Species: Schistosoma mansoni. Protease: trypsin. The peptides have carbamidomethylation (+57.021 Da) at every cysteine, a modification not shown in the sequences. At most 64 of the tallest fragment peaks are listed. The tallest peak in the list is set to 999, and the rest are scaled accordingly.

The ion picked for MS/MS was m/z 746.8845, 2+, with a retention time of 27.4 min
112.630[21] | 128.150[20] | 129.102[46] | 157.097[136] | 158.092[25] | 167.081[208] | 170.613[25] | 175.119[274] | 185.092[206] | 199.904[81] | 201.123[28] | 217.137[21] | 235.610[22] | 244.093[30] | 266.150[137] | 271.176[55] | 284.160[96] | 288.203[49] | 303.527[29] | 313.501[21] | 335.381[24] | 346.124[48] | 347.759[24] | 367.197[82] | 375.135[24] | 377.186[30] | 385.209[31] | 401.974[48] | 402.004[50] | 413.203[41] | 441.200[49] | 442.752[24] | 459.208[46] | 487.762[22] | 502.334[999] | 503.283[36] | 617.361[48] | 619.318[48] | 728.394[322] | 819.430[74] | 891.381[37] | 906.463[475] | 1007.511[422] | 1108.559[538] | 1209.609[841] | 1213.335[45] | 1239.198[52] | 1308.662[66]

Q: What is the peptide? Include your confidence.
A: PSVTTTSTVNSSGVR
Est. probability: 99%

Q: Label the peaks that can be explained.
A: y1 (175.12); y6 (619.32); y8 (819.43); y9 (906.46); y10 (1007.51); y11 (1108.56); y12 (1209.61); y13 (1308.66); b2 (185.09); b3 (284.16); b4 (385.21); y1-NH3 (158.09); b2-H2O (167.08); b3-H2O (266.15); b4-H2O (367.20); a2 (157.10); internal VT (201.12)